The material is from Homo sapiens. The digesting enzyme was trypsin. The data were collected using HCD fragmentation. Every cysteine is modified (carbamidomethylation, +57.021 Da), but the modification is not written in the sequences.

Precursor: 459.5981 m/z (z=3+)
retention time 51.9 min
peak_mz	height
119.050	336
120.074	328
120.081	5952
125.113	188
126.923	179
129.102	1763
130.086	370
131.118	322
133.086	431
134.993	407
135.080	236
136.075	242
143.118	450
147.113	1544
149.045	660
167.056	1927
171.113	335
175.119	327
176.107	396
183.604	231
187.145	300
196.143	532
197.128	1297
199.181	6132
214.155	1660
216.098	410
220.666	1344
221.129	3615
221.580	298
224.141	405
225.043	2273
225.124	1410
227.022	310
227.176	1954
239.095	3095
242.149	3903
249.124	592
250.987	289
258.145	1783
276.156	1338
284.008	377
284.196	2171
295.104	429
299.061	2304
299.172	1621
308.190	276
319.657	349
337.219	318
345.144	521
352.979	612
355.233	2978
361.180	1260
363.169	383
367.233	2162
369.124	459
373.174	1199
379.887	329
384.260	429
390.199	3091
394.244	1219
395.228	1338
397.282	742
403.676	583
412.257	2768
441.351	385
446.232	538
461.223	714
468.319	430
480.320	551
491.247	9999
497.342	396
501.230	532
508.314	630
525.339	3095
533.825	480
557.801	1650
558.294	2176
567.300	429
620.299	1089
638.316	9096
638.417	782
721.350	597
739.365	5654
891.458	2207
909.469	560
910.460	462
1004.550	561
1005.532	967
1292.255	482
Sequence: IIQLGLTFTNEK, probability 99%
Mods: none | Chemical formula: C63H105N15O19 | Matched intensity: 69% | Source protein: CCR4-NOT transcription complex subunit 8 (CNOT8, Q9UFF9) | Position in protein: 74-85 | Organism: Homo sapiens | Measured neutral mass: 1375.772 Da | Order not shown by the fragments: none
Matched peaks: y4 = 491.247; y5 = 638.316; a2 = 199.181; immonium F = 120.081; y6 = 739.365; int(IQ) = 242.149; int(TF-CO) = 221.129; b5 = 525.339; y3 = 390.199; b3 = 355.233; int(IQLG) = 412.257; y8-H2O = 891.458; int(LGL) = 284.196; b2 = 227.176; y2-H2O = 258.145; y1-H2O = 129.102; int(IQ-CO) = 214.155; int(QLG) = 299.172; y1 = 147.113; y2 = 276.156; y6-H2O 2+ = 361.180; y3-NH3 = 373.174; y5-H2O = 620.299; y9-NH3 = 1005.532; b5-NH3 = 508.314; y6-H2O = 721.350; int(TF) = 249.124; y9-H2O = 1004.550; y8 = 909.469; y8-H2O 2+ = 446.232; int(TNE) = 345.144; int(LG-CO) = 143.118; b4 = 468.319; y10-NH3 2+ = 567.300; int(TN) = 216.098; a5 = 497.342; int(FTN) = 363.169; y1-NH3 = 130.086; int(LG) = 171.113